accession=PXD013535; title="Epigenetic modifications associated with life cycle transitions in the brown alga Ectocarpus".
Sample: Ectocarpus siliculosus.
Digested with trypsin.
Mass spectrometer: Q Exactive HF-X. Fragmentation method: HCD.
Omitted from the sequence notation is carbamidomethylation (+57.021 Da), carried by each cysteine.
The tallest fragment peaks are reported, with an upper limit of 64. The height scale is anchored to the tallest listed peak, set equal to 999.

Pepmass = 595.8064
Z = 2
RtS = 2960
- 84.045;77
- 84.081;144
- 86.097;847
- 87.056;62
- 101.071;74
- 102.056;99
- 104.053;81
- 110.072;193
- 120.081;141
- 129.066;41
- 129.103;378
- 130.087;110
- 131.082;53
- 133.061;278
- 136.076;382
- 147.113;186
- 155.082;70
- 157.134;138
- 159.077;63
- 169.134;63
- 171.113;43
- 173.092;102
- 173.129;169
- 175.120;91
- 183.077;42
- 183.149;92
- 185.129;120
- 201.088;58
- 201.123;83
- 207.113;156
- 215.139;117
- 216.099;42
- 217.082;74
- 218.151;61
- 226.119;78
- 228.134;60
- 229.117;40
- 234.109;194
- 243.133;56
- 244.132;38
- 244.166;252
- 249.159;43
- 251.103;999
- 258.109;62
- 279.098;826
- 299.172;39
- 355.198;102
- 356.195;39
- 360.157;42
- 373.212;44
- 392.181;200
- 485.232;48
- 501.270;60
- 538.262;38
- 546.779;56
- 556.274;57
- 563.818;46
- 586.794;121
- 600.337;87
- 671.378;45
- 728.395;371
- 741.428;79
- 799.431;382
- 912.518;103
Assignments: 84.045 E-18 immonium, 84.081 K-17 immonium, 86.097 L/I immonium, 101.071 Q immonium, 102.056 E immonium, 129.066 internal-AG, 129.103 y1-18, 130.087 y1-17, 136.076 Y immonium, 147.113 y1, 157.134 internal-LA-28, 171.113 internal-AV, 185.129 internal-LA, 228.134 internal-VQ, 244.166 y2, 251.103 a2, 258.109 internal-QE, 279.098 b2, 299.172 internal-AVQ, 355.198 y3-18, 356.195 internal-GAVQ, 373.212 y3, 392.181 b3, 501.270 y4, 600.337 y5, 671.378 y6, 728.395 y7, 799.431 y8, 912.518 y9
Best candidate: DYLAGAVQEPK [99%]
Modified residues: none | Elemental formula: C53H83N13O18 | Calculated monoisotopic mass: 1189.5979 Da | Explained intensity: 68% | Cleavages seen: 9 of 10 | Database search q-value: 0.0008 | Protein: Phosphoglycerate kinase (Esi_0151_0005, D8LFP9) | Protein positions: 224-234 | Taxon: Ectocarpus siliculosus | Termini: one end was not made by the enzyme | Order taken from the database: D1-Y2